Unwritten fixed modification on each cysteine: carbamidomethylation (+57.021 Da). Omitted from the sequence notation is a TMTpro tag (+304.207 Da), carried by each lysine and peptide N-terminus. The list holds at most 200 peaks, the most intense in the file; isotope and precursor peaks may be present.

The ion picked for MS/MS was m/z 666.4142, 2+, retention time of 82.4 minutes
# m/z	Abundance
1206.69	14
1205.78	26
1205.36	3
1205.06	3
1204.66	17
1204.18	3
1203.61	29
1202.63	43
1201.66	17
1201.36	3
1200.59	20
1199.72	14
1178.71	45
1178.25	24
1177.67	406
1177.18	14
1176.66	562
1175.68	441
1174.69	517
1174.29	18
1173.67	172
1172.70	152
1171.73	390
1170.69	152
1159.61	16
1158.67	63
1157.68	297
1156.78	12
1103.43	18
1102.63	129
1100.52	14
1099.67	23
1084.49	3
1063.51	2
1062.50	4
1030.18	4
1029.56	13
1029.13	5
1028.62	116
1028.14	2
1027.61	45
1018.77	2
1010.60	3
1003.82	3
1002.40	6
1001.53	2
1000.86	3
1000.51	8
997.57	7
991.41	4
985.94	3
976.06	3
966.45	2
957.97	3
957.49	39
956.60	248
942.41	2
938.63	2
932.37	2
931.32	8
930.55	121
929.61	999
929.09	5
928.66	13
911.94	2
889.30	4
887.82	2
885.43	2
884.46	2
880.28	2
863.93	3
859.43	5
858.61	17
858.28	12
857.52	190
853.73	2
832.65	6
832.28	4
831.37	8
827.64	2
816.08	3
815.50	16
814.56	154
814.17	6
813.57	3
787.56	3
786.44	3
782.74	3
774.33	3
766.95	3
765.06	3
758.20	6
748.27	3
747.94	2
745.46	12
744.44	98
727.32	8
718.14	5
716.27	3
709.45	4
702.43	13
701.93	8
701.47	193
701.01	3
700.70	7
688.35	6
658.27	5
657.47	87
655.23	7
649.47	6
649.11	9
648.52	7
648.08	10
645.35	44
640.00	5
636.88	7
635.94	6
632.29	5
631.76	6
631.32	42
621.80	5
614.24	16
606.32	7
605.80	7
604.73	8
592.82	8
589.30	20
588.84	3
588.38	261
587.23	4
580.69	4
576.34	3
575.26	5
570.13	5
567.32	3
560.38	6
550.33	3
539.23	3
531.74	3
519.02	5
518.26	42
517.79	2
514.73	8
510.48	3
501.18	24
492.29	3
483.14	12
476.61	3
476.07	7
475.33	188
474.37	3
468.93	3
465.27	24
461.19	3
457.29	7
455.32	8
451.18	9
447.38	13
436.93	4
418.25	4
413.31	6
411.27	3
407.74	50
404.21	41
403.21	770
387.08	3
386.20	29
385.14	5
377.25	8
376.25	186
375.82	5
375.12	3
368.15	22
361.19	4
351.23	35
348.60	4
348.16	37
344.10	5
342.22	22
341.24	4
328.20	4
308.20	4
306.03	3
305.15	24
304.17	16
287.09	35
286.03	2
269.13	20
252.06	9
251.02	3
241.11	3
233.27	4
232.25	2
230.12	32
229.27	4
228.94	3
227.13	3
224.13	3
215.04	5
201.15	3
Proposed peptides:
#1 AVILLDVER, probability 99%
Formula: C54[13C]7H107N13[15N]2O17; Calculated mass: 1330.8145 Da; Precursor mass error: -0.5 ppm; Explained intensity: 50%; Neutral mass: 1330.814 Da
Identified fragments: 287.09 y2-NH3; 348.16 a1; 376.25 b1; 377.25 b1 13C; 386.20 y3-NH3; 387.08 y3-NH3 13C; 403.21 y3; 404.21 y3 13C; 475.33 b2; 501.18 y4-NH3; 518.26 y4; 588.38 b3; 631.32 y5; 657.47 prec-H2O++; 701.47 b4; 744.44 y6; 745.46 y6 13C; 814.56 b5; 815.50 b5 13C; 857.52 y7; 929.61 b6; 930.55 b6 13C; 956.60 y8; 957.49 y8 13C; 1028.62 b7; 1157.68 b8; 1158.67 b8 13C

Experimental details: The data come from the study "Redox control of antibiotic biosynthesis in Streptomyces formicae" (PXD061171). The sample originates from Streptomyces formicae. The sample: material: whole-cell biomass; medium: SFM agar; time: 5 days growth. Proteins were digested with trypsin. The peptide ions were fragmented by CID; the mass spectrometer was Orbitrap Eclipse. Expect fragment mass errors of up to 0.5 m/z.